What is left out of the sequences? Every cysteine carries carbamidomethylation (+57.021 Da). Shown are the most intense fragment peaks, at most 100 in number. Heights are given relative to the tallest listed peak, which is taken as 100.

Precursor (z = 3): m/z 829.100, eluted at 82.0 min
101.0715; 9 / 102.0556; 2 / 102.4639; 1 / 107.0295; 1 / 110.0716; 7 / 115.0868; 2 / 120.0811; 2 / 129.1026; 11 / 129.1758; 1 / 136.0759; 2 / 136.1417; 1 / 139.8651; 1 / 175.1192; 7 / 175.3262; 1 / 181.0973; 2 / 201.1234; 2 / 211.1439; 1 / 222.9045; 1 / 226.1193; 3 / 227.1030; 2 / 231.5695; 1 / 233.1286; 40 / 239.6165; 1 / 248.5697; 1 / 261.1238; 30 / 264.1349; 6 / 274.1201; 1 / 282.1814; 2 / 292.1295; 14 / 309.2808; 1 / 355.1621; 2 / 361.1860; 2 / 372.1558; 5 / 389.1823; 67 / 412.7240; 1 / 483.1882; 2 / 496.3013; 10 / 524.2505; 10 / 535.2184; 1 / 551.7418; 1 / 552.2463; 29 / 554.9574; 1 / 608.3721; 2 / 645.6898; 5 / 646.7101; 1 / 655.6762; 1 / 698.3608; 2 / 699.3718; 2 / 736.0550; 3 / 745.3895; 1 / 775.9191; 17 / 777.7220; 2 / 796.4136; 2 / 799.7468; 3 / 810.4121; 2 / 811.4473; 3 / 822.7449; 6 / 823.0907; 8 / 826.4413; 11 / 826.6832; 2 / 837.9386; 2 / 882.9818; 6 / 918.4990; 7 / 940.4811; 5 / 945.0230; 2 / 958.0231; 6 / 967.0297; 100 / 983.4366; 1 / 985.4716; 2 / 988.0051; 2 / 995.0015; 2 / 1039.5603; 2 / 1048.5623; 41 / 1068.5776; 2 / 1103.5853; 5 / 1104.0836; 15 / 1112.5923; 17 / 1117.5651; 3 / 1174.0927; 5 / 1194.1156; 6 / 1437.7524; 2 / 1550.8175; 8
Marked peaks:
immonium Q: 101.07
immonium E: 102.06
immonium H: 110.07
immonium Y: 136.08
y1: 175.12
internal LS: 201.12
internal PE: 227.10
a2: 233.13
b2: 261.12
internal YQ-CO: 264.13
internal PAL: 282.18
internal YQ: 292.13
internal PEQ: 355.16
a3: 361.19
b3-NH3: 372.16
b3: 389.18
y4: 496.30
a4: 524.25
b4-NH3: 535.22
b4: 552.25
y6: 698.36
y18^3: 699.37
y13^2: 775.92
y20^3: 796.41
y7: 811.45
precursor-NH3^3: 823.09
y14^2: 826.44
y15^2: 882.98
y16^2: 918.50
y8: 940.48
y17-H2O^2: 958.02
y17^2: 967.03
b17^2: 995.00
y18-H2O^2: 1039.56
y18^2: 1048.56
y9: 1068.58
y19-H2O^2: 1103.59
y19-NH3^2: 1104.08
y19^2: 1112.59
y20^2: 1194.12
y13: 1550.82
Suggested sequence: PYQYPALTPEQKKELSDIAHR selected as M+1 (probable)
Formula: C112H174N30O34
Theoretical neutral mass: 2483.2809 Da
Share of listed intensity explained: 86%
Backbone bonds with an ion: 14 of 20
Protein match: Fructose-bisphosphate aldolase A (ALDOA, P04075)
Species: Homo sapiens
Residues whose order the peaks leave open: P9-K12, S16-D17, I18-H20

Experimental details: Sample from Homo sapiens. Conditions of this sample: strain: K562; material: cytoplasmic fraction; extract: total protein; method: nanoLC-MS/MS Q Exactive Plus, data-dependent. Digestion protease: trypsin. Precursor fragmentation: HCD.